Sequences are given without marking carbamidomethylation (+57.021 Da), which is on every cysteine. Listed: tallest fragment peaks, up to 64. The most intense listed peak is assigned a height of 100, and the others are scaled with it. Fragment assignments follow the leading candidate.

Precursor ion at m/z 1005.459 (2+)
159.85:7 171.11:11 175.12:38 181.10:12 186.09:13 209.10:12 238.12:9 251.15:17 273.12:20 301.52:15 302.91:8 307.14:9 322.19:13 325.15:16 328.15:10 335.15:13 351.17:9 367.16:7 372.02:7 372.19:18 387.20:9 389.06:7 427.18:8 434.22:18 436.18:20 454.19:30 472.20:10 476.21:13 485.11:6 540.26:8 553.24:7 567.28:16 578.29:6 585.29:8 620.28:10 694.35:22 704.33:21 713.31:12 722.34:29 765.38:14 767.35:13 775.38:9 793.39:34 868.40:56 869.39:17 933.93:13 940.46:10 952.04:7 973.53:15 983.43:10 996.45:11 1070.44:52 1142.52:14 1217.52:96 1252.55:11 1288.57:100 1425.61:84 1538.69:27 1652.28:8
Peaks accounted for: 175.12 y1, 335.15 y2, 434.22 y3, 620.28 y5, 767.35 y6, 868.40 y7, 983.43 y8, 1070.44 y9, 1217.52 y10, 1288.57 y11, 1425.61 y12, 713.31 y12 2+, 1538.69 y13, 472.20 b5, 585.29 b6, 722.34 b7, 793.39 b8, 940.46 b9, 1142.52 b11, 325.15 b4-H2O, 454.19 b5-H2O, 567.28 b6-H2O, 704.33 b7-H2O, 775.38 b8-H2O, 996.45 prec-H2O 2+, 209.10 int. HA, 251.15 int. LH, 322.19 int. LHA, 328.15 int. PTE, 578.29 int. PTELH
Leading candidate: SGPTELHAFSDTFGEVCR, near certain, 99%
Mods: only the fixed ones
Elemental formula: C86H128N24O30S
Theoretical neutral mass: 2008.8949 Da
Intensity explained: 71%
Backbone bonds with an ion: 12 of 17
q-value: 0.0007
Observed mass: 2008.903 Da
Termini: one end was not made by the enzyme
Order taken from the database: S1-E5, G14-E15

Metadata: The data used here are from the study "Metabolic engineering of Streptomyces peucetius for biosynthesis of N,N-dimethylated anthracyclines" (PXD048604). The sample was taken from Streptomyces peucetius subsp. caesius. Digestion of the proteins employed trypsin. Acquired on Q Exactive HF with HCD.